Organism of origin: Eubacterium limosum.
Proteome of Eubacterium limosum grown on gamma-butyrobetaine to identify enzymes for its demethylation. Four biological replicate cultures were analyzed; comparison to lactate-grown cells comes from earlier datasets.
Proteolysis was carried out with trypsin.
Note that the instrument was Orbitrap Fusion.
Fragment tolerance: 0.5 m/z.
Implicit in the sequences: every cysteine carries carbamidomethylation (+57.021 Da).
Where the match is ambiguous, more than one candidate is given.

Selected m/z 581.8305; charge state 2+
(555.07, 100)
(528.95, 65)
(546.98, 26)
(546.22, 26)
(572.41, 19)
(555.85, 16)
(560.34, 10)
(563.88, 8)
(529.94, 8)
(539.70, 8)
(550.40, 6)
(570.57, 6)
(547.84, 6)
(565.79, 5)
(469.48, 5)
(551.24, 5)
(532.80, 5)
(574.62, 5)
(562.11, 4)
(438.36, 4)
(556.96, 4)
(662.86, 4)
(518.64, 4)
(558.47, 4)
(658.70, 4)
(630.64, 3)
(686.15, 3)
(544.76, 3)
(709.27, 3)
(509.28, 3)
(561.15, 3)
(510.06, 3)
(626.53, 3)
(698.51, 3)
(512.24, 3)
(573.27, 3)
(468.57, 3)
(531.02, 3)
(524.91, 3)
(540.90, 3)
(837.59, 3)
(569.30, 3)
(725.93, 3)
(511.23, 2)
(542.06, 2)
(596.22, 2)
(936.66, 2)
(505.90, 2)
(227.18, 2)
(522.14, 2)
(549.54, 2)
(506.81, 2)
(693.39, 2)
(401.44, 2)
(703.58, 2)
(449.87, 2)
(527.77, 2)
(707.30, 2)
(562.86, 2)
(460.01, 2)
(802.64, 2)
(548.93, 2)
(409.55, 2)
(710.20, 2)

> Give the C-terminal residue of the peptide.
That is lysine (K).

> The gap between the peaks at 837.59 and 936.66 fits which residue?
Observed 99.07, residue mass 99.07, matched to valine (V).

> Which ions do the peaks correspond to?
mz,ion
438.36,y(4)+
509.28,y(5)+ +A
837.59,y(8)+ +QTV
936.66,y(9)+ +V
227.18,b(2)+ +LL

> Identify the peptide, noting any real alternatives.
LLVQTVAGM[Oxidation]SK [98%]

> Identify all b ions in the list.
b2.

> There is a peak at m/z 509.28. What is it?
mz=509.28; ion=y(5)+; description=the last 5 residues (AGMSK), charge 1+